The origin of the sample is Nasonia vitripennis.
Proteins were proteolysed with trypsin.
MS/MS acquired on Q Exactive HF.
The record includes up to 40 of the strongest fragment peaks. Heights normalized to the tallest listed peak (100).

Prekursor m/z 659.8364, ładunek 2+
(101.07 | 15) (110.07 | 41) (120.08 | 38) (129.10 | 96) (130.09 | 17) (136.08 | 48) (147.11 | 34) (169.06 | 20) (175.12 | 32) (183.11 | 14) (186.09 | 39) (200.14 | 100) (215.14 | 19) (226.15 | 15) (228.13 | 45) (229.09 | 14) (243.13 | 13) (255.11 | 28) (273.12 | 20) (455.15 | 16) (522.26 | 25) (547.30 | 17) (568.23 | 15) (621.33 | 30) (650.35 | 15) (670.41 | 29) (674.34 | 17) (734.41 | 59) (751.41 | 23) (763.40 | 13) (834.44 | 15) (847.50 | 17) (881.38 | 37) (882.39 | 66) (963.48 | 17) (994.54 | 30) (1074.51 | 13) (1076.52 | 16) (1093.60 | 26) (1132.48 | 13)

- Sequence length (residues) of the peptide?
  Number of residues: 12.

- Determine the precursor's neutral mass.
  Applying (m/z − 1.00728) × 2 yields 1317.658 Da.

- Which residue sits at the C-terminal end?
  K = lysine.

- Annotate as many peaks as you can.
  [(147.11, "y(1)"), (522.26, "y(4)"), (621.33, "y(5)"), (734.41, "y(6)"), (847.50, "y(7)"), (229.09, "b(3)"), (129.10, "y(1)-H2O"), (130.09, "y(1)-NH3"), (670.41, "y(6)-CH4SO"), (455.15, "b(5)-NH3")]

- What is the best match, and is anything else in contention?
  GGNENILVEM[+15.9949]VK
Confidence: 99%
Not ruled out: none